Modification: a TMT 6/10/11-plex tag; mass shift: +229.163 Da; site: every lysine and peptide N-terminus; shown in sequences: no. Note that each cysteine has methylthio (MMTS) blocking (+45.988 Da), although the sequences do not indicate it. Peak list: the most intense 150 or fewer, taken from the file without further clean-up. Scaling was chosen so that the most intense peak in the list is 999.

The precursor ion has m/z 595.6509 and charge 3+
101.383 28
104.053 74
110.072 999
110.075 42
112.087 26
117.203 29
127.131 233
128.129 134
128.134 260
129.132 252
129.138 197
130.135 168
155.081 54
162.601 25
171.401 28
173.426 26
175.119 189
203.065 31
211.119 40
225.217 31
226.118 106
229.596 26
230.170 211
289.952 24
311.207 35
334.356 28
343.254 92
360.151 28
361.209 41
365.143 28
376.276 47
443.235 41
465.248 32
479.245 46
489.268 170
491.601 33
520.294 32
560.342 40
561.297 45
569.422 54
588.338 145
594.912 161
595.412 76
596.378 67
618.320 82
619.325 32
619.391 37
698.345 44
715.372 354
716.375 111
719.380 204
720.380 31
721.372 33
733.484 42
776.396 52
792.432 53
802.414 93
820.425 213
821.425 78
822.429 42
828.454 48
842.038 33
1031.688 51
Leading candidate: MQVMTHLPGAISDR
Posterior probability: 0.99
Also possible: none
Theoretical neutral mass: 1783.9276 Da; Matched intensity: 79%; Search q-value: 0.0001; Protein: D-beta-hydroxybutyrate dehydrogenase, mitochondrial (BDH1, G1SZ23); Measured neutral mass: 1783.931 Da; Order taken from the database: A10-D13
Peak labels:
  175.12 y1
  561.30 y5
  618.32 y6
  715.37 y7
  828.45 y8
  361.21 b1
  489.27 b2
  588.34 b3
  719.38 b4
  820.43 b5
  479.25 b6^2
  360.15 y3-NH3
  698.35 y7-NH3
  802.41 b5-H2O
  560.34 a3
  792.43 a5
  155.08 internal PG
  203.07 internal SD
  226.12 internal PGA
  104.05 imm. M
  110.07 imm. H
  112.09 imm. R-NH3
  230.17 whole tag
  127.13 reporter
  128.13 reporter
  128.13 reporter
  129.13 reporter
  129.14 reporter
  130.14 reporter
  619.33 y6 iso1
  716.38 y7 iso1
  720.38 b4 iso1
  821.43 b5 iso1
  822.43 b5 iso2

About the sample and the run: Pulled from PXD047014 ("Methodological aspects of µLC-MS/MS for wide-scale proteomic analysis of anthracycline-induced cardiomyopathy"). The biological material was derived from Oryctolagus cuniculus. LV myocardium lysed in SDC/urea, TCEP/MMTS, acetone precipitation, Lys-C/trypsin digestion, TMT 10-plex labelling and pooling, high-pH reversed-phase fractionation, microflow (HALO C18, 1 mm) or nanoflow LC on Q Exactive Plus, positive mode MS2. Sample conditions: strain: New Zealand White; material: left ventricular myocardium; tmt channels: daunorubicin-treated and saline control, 3 animals each. Enzyme: trypsin. The method of fragmentation was HCD.